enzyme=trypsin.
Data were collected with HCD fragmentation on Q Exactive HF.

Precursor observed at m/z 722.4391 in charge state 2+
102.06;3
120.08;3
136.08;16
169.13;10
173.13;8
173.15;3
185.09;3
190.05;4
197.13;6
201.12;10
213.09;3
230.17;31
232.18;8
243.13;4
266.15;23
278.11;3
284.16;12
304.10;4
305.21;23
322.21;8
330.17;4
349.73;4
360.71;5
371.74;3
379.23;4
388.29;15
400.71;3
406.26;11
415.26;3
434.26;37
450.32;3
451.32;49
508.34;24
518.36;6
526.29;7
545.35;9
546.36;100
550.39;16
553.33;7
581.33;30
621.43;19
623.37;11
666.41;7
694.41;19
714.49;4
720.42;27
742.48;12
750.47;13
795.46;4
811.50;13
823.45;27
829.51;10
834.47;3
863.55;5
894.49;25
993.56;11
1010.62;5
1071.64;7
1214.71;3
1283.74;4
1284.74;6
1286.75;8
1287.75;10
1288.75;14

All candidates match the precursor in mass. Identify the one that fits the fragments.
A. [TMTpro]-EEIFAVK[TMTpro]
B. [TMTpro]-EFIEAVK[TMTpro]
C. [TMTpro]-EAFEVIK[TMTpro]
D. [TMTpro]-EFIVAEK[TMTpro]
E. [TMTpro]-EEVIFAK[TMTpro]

Candidate B: [TMTpro]-EFIEAVK[TMTpro]. Tally of matched b and y ions: 8 for A, 12 for B, 4 for C, 8 for D and 4 for E.

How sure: 0.99
Ions assigned: E immonium 102.06; F immonium 120.08; whole tag 305.21; a1 406.26; b1 434.26; y1 451.32; y2 550.39; a2 553.33; b2 581.33; y3 621.43; a3 666.41; b3 694.41; y4 750.47; a4 795.46; b4 823.45; y5 863.55; b5 894.49; b6 993.56; y6 1010.62